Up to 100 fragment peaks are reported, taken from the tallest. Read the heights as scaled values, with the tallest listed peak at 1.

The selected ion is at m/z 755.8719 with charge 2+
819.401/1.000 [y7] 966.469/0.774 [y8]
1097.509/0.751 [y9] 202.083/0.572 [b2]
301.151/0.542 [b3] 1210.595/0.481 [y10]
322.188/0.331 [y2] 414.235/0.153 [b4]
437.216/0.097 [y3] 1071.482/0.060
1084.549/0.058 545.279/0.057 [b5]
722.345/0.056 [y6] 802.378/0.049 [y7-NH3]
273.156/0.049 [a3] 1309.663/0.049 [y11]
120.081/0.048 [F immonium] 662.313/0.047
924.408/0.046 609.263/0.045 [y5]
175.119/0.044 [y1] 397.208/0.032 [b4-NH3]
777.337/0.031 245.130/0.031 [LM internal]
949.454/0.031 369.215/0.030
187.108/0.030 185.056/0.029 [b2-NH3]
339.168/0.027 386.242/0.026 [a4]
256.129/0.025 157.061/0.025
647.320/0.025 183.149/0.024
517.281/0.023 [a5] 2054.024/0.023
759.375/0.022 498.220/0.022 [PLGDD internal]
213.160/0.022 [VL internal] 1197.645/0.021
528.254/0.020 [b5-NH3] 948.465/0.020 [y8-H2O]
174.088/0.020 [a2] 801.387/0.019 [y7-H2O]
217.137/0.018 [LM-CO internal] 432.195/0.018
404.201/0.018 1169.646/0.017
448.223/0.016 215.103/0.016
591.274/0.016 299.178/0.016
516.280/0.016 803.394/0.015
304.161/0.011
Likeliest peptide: SNVLMFPLGDDFR (99%)
PTMs: none
Molecular formula: C68H103N17O20S
Theoretical neutral mass: 1509.7286 Da
Precursor mass error: +0.4 ppm
Matched intensity: 89%
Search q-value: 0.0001
Protein match: Alpha-mannosidase (LOC113499077, A0A7E5W3N8)
Observed mass: 1509.729 Da
Order taken from the database: S1-N2, G9-D10

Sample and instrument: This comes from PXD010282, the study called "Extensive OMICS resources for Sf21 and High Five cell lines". The study covers Spodoptera frugiperda and Trichoplusia ni. The sample: strain: High Five; material: cells; extract: tryptic peptides, high pH reversed-phase prefractionated; method: MaxQuant Andromeda peak list, HCD FTMS. The peptides result from digestion with trypsin. Where isotope peaks gave a fragment's charge, it was converted to its singly charged m/z.